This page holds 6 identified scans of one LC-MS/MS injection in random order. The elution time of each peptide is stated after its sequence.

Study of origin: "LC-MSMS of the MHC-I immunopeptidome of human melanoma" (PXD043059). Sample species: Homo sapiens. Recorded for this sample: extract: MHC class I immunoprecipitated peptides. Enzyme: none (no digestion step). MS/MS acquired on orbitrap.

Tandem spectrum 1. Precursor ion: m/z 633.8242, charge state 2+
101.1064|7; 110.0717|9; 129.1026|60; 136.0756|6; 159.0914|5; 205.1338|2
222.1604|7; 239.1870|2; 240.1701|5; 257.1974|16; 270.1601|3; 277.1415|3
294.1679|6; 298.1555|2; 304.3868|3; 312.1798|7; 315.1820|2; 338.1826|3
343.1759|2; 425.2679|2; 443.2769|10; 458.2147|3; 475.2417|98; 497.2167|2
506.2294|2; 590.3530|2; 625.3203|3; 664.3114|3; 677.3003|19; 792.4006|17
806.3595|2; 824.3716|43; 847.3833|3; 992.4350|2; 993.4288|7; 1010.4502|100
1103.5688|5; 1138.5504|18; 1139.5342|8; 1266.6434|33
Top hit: KKWFSDHRY, 0.99
Identified fragments: a1 101.1064, immonium H 110.0717, immonium Y 136.0756, immonium W 159.0914, b2-H2O 239.1870, b2-NH3 240.1701, b2 257.1974, internal HR 294.1679, internal KW 315.1820, y2 338.1826, b3-H2O 425.2679, b3 443.2769, y3-NH3 458.2147, y3 475.2417, y7-NH3^2+ 497.2167, y5 677.3003, b6 792.4006, y6-H2O 806.3595, y6 824.3716, y7-H2O 992.4350, y7-NH3 993.4288, y7 1010.4502, y8 1138.5504, parent 1266.6434
tR = 32.5 min

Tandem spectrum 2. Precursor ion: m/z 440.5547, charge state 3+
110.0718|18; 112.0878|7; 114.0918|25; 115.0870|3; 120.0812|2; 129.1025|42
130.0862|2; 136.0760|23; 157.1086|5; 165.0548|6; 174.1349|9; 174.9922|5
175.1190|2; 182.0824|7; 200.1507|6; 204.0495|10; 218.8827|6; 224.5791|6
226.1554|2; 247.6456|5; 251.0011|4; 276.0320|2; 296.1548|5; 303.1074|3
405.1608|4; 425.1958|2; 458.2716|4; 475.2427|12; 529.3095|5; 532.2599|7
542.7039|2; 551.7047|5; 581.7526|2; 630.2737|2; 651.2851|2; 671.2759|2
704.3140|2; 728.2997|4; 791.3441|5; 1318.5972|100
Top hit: RISTASGDGRHY, 0.99
Identified fragments: immonium H 110.0718, immonium R-NH3 112.0878, immonium Y 136.0760, y1 182.0824, b4 458.2716, y3 475.2427, b5 529.3095, y4 532.2599, y5-NH3 630.2737, y6 704.3140, y7 791.3441
tR = 21.1 min

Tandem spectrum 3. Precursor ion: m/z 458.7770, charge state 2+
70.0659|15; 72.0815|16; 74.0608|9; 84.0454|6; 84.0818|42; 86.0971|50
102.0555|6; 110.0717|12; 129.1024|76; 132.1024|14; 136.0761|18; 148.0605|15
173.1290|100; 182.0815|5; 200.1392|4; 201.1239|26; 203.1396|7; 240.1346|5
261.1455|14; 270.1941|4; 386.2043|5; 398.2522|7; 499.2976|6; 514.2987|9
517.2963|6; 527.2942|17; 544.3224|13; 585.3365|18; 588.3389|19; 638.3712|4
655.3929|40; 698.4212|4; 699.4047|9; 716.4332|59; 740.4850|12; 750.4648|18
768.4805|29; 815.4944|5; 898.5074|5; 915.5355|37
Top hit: TVKAKADAL, 0.99
Identified fragments: immonium V 72.0815, a1 74.0608, immonium K-NH3 84.0818, immonium L/I 86.0971, y1 132.1024, a2 173.1290, internal KA 200.1392, b2 201.1239, y2 203.1396, internal AKAD 386.2043, y5 517.2963, y6 588.3389, y7-H2O 698.4212, y7-NH3 699.4047, y7 716.4332, y8 815.4944
tR = 26.6 min

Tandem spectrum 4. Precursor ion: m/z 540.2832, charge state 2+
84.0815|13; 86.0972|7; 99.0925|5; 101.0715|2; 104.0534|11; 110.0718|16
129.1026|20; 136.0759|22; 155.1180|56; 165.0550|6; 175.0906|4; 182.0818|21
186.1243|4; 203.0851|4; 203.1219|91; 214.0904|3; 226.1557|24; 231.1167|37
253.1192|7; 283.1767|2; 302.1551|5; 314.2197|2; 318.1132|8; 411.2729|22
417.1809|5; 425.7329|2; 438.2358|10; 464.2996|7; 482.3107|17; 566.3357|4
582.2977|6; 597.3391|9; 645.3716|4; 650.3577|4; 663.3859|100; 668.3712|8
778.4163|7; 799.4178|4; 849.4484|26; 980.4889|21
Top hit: VMADPKGKAY, 0.99
Identified fragments: immonium K-NH3 84.0815, immonium M 104.0534, immonium Y 136.0759, internal MA-CO 175.0906, y1 182.0818, internal KG 186.1243, internal MA 203.0851, a2 203.1219, internal PK 226.1557, b2 231.1167, y2 253.1192, internal PKG 283.1767, b3 302.1551, internal KGK 314.2197, internal MAD 318.1132, internal PKGK 411.2729, b4 417.1809, y4 438.2358, internal PKGKA 482.3107, y5 566.3357, y6 663.3859, y7 778.4163, y8 849.4484, y9 980.4889
tR = 30.3 min

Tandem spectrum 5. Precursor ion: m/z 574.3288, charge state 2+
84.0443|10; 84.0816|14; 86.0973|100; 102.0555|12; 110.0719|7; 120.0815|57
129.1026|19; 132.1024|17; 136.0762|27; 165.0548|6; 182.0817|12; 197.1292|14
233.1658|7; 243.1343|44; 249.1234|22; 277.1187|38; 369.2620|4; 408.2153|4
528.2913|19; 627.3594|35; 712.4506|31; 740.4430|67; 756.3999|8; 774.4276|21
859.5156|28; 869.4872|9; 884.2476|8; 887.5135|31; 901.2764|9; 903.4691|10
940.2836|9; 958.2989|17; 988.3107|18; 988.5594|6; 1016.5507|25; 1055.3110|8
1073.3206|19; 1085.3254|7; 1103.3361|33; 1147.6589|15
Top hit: KRQDVIFEL, 0.99
Identified fragments: immonium E-H2O 84.0443, immonium K-NH3 84.0816, immonium L/I 86.0973, immonium E 102.0555, immonium F 120.0815, y1 132.1024, y2-H2O 243.1343, internal FE-CO 249.1234, internal FE 277.1187, y3 408.2153, b4 528.2913, b5 627.3594, a6 712.4506, b6 740.4430, a7 859.5156, b7 887.5135, a8 988.5594, b8 1016.5507, parent 1147.6589
tR = 74.0 min

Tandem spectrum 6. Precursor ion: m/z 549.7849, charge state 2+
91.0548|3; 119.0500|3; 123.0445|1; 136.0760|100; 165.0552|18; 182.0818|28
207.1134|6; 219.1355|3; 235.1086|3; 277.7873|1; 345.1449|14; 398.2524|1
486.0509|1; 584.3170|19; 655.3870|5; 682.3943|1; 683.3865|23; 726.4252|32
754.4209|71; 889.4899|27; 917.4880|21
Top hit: RLQGEVAYY, 0.99
Identified fragments: immonium Y 136.0760, y1 182.0818, internal AY-CO 207.1134, b4-H2O^2+ 219.1355, internal AY 235.1086, y2 345.1449, b3 398.2524, b5 584.3170, a6 655.3870, b6 683.3865, a7 726.4252, b7 754.4209, a8 889.4899, b8 917.4880
tR = 52.9 min